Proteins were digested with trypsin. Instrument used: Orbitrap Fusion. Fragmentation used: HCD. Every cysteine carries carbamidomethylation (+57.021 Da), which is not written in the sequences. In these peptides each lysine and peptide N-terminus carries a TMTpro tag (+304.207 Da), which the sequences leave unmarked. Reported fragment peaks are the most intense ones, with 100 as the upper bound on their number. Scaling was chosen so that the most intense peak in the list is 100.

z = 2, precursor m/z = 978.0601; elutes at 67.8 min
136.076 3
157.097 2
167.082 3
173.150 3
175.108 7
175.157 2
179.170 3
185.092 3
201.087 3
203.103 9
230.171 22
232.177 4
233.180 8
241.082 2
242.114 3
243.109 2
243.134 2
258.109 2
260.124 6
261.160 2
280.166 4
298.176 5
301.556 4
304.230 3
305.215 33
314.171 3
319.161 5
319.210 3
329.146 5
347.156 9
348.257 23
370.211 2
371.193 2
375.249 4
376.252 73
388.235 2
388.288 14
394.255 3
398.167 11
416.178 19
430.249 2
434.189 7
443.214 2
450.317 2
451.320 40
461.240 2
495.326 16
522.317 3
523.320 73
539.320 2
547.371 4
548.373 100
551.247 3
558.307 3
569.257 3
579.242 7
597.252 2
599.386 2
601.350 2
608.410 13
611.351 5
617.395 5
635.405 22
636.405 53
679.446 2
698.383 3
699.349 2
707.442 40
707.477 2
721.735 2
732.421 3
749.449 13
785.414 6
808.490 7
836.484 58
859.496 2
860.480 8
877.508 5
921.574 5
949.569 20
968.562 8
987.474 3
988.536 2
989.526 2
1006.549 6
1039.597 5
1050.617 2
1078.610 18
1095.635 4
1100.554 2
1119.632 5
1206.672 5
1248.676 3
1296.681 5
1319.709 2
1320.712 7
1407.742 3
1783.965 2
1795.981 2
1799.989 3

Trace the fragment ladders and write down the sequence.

The precursor has m/z 978.0601 and charge 2+, which gives a neutral mass of 1954.106 Da.

The y-ion series, read from the C-terminus, with a start of 19.018 (water plus a proton):
y1 451.320: +432.302 = K(+304.21)
y2 548.373: +97.053 = P
y3 635.405: +87.032 = S
y4 749.449: +114.044 = N
y5 877.508: +128.059 = Q
y6 1006.549: +129.041 = E
y7 1119.632: +113.083 = L/I
y8 1248.676: +129.044 = E
y9 1319.709: +71.033 = A
Interval from the last y ion to the full peptide (MH+): 635.40 = residues left unassigned

b ladder, starting at 1.007 for a proton, read from the N-terminus:
b1 376.252: +375.245 = A with the terminal +304.21
b2 523.320: +147.068 = F
b3 636.405: +113.085 = L/I
b4 707.442: +71.037 = A
b5 836.484: +129.042 = E
b6 949.569: +113.085 = L/I
b7 1078.610: +129.041 = E
b8 1206.672: +128.062 = Q
b9 1320.712: +114.040 = N
b10 1407.742: +87.030 = S
Whole peptide (MH+, less water) minus the last b ion: 529.36 = tentatively K(+304.21) + P, order unknown

Peptide: AFLAELEQNSPK | calculated mass: 1954.102 Da. The steps do not tell L from I, so the letters chosen there are not shown by the ladders.

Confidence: 99%
What each peak is: y2 548.373, b2 523.320, b1 376.252, b5 836.484, b3 636.405, y1 451.320, b4 707.442, cleaved tag 305.215, a1 348.257, y3 635.405, b6 949.569, b7 1078.610, a2 495.326, y4 749.449, a3 608.410, y5-NH3 860.480, b9 1320.712, a5 808.490, y6 1006.549, b8 1206.672, y5 877.508, y3-H2O 617.395, y7 1119.632, a6 921.574, int. SP-H2O 167.082, int. AE 201.087, b10 1407.742, y4-NH3 732.421, int. LAE 314.171, int. SP 185.092, y8 1248.676, int. FL 261.160, int. EL 243.134, y6-H2O 988.536, int. FLAE 461.240, y9 1319.709, int. EQ 258.109, int. LEQ 371.193, int. SP-CO 157.097, int. QN 243.109, y6-NH3 989.526, int. AELE 443.214, a4 679.446, y5-H2O 859.496, a7 1050.617